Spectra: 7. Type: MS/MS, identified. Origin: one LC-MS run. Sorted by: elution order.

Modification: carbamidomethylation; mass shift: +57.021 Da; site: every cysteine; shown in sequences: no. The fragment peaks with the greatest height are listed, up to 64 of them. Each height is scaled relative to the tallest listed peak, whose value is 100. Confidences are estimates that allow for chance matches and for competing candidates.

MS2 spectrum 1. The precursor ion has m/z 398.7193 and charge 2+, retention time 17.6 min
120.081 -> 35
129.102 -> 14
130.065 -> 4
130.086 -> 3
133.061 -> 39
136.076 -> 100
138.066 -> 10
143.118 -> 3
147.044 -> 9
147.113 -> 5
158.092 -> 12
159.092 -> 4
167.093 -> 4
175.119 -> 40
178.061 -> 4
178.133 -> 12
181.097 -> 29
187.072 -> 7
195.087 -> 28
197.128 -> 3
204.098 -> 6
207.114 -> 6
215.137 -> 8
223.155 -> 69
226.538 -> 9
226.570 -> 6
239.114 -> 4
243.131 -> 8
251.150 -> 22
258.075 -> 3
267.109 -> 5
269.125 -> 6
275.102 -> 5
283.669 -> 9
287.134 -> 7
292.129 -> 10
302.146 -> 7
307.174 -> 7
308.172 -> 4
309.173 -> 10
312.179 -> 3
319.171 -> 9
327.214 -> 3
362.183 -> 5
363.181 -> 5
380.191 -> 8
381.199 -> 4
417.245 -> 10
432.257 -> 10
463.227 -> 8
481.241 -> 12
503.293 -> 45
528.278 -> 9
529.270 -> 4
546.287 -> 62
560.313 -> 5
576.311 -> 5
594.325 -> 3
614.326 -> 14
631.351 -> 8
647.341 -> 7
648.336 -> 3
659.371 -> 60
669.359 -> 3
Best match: HVNEGLK, very likely
Mass error: +0.2 ppm
Organism: Fervidobacterium pennivorans
Ion assignments:
659.371 y6+
129.102 y1-H2O+
269.125 b5++
147.113 y1+
560.313 y5+
130.086 y1-NH3+
Likely co-fragmented peptide: YQAISGR [z=2] - y1+ 175.119, b2+ 292.129, y3+ 319.171, y4+ 432.257, y5+ 503.293, y6+ 631.351

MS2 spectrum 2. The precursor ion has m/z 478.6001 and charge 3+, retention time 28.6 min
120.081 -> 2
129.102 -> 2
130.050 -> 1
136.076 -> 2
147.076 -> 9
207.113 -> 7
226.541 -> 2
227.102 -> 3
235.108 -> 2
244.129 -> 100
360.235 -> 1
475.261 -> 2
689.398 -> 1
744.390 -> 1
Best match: NQNKLFTLDGRK, very likely
Mass error: -0.1 ppm
Organism: Fervidobacterium pennivorans
Ion assignments:
120.081 immonium F
129.102 y1-H2O+
475.261 y4+
360.235 y3+
689.398 y6+

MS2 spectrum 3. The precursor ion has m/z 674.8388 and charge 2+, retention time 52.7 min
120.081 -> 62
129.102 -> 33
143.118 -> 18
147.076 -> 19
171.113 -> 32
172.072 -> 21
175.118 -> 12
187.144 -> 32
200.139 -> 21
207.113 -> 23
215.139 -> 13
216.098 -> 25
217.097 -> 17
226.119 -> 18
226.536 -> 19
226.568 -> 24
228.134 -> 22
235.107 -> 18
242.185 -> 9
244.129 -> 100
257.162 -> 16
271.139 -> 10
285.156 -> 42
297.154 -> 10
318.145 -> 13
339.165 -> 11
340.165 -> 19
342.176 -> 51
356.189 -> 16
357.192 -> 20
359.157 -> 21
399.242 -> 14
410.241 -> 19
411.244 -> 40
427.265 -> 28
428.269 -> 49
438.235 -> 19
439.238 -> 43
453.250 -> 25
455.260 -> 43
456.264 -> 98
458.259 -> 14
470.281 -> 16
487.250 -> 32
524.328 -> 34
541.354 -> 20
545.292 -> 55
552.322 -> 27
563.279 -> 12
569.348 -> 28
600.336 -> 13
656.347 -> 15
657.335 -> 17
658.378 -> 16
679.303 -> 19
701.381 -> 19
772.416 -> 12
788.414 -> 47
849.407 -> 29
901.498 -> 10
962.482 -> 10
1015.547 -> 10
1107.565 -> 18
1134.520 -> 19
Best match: TLGDLGISSGDTGR, very likely
Mass error: +0.0 ppm
Organism: Fervidobacterium pennivorans
Ion assignments:
187.144 a2+
849.407 y9+
1134.520 y12+
679.303 y7+
215.139 b2+
175.118 y1+
962.482 y10+

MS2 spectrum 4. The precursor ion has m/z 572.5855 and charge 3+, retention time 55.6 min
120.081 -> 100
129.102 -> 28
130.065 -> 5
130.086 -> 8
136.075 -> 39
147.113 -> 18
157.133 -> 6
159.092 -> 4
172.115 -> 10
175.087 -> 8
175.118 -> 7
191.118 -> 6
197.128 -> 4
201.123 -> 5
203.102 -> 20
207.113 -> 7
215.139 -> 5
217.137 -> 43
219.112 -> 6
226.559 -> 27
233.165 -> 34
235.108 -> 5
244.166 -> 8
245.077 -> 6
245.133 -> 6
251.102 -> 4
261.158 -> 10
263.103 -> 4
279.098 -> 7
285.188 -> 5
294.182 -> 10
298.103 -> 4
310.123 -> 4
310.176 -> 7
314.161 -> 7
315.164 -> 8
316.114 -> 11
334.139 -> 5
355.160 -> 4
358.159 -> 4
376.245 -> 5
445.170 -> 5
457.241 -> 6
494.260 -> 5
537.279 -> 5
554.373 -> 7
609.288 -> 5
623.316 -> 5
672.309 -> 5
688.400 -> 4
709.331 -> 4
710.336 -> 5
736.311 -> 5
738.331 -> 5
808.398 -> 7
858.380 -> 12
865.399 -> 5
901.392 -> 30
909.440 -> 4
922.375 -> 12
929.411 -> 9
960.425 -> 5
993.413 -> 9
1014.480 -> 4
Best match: FLEDAFAGESM[Oxidation]AHM[Oxidation]K, very likely
Mass error: +0.9 ppm
Organism: Fervidobacterium pennivorans
Ion assignments:
120.081 immonium F
233.165 a2+
129.102 y1-H2O+
147.113 y1+
858.380 y8-CH4SO+
922.375 y8+
316.114 int. EDA
261.158 b2+
929.411 y9-CH4SO+
993.413 y9+
130.086 y1-NH3+
334.139 int. DAF
736.311 y6+
672.309 y6-CH4SO+
298.103 int. EDA-H2O
358.159 int. LED

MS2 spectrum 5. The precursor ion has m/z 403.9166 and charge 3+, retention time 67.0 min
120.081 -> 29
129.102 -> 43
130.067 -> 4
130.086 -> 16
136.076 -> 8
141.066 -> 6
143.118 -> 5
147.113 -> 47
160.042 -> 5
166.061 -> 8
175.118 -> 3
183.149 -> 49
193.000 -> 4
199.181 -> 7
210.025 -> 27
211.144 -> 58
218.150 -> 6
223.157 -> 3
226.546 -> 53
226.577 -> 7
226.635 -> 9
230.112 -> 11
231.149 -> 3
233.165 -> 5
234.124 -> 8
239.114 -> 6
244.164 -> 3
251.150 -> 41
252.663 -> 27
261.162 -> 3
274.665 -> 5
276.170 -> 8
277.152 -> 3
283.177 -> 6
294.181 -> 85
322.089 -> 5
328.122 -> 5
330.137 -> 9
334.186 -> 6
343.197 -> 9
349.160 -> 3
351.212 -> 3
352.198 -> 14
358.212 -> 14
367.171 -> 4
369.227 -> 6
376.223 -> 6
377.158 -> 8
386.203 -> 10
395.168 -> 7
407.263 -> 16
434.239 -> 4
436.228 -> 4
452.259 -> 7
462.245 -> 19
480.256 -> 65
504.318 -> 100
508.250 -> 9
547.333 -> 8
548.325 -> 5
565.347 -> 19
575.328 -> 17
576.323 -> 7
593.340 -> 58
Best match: IHTQLIPLFK, near certain
Mass error: -0.1 ppm
Organism: Fervidobacterium pennivorans
Ion assignments:
504.318 y4+
294.181 y2+
480.256 b4+
211.144 int. IP
593.340 b5+
183.149 int. IP-CO
147.113 y1+
129.102 y1-H2O+
251.150 b2+
120.081 immonium F
252.663 y4++
462.245 b4-H2O+
565.347 a5+
575.328 b5-H2O+
407.263 y3+
130.086 y1-NH3+
358.212 int. PLF
352.198 b3+
230.112 int. TQ
343.197 int. TQL
276.170 y2-H2O+
452.259 a4+
239.114 int. HT
334.186 b3-H2O+
233.165 int. LF-CO
367.171 int. HTQ
261.162 int. LF
349.160 int. HTQ-H2O
277.152 y2-NH3+
223.157 a2+

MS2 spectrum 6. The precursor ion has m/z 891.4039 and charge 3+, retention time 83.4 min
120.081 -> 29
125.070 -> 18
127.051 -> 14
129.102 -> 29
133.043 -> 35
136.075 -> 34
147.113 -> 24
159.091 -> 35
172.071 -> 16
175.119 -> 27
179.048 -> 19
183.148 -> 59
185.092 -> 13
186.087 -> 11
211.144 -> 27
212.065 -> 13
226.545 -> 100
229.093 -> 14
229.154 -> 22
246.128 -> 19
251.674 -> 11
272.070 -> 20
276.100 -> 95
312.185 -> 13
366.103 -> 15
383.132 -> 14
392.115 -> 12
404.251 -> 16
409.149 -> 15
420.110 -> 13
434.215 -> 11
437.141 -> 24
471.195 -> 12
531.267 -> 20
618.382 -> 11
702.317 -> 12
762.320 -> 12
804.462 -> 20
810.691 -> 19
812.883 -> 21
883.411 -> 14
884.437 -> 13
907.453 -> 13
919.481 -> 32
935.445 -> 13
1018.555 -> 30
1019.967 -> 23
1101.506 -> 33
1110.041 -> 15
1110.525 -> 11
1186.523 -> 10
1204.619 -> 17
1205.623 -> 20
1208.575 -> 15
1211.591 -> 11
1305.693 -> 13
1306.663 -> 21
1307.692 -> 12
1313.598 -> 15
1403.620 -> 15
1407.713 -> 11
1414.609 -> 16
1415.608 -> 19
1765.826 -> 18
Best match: GNNNAYCIDDETTWVDWTLKEK, near certain
Mass error: +1.4 ppm
Organism: Fervidobacterium pennivorans
Ion assignments:
133.043 immonium C(cam)
159.091 immonium W
136.075 immonium Y
1101.506 y17++
919.481 y7+
1018.555 y8+
129.102 y1-H2O+
147.113 y1+
1019.967 y16++
1205.623 y9+ iso1
804.462 y6+
1765.826 y14+
1204.619 y9+
172.071 b2+
404.251 y3+
383.132 b4-NH3+
883.411 y14++
1305.693 y10+
471.195 b5+
618.382 y5+

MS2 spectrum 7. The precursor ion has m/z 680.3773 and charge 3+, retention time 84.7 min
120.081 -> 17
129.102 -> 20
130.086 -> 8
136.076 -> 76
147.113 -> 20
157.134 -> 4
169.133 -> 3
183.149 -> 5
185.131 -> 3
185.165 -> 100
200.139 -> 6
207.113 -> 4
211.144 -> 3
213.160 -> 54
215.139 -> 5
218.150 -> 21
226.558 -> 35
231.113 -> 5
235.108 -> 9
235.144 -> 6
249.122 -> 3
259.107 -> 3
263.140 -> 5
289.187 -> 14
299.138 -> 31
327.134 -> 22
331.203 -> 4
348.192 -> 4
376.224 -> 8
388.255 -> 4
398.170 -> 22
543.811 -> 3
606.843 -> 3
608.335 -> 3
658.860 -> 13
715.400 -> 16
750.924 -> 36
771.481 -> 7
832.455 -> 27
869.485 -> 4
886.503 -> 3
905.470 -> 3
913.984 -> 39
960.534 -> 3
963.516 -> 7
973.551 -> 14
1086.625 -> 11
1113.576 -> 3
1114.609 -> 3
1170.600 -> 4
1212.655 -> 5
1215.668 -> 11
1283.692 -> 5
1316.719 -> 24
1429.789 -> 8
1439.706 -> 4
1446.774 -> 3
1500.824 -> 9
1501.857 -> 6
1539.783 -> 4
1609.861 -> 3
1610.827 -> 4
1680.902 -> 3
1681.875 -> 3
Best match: IVYYALTELSDRLNVAAK, near certain
Mass error: +0.1 ppm
Organism: Fervidobacterium pennivorans
Ion assignments:
185.165 a2+
136.076 immonium Y
213.160 b2+
913.984 y16++
750.924 y14++
299.138 int. YY-CO
832.455 y15++
1316.719 y12+
398.170 int. YYA
327.134 int. YY
218.150 y2+
147.113 y1+
129.102 y1-H2O+
715.400 y13++
289.187 y3+
973.551 y9+
658.860 y12++
1215.668 y11+
1086.625 y10+
1500.824 y14+
235.108 int. YA
1429.789 y13+
376.224 b3+
130.086 y1-NH3+
771.481 y7+
963.516 y17++
235.144 int. VY-CO
200.139 y2-H2O+
263.140 int. VY
215.139 int. LT
388.255 y4+
207.113 int. YA-CO
869.485 y8-NH3+
348.192 int. YAL
543.811 y10++
886.503 y8+
905.470 y16-NH3++
608.335 y11++

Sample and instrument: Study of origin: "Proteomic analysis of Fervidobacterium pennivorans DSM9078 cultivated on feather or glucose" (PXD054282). Origin (species): Fervidobacterium pennivorans DSM 9078. Experimental condition: strain: DSM 9078; genome: CP003260. The proteins underwent trypsin digestion. Spectrometer: Orbitrap Exploris 480.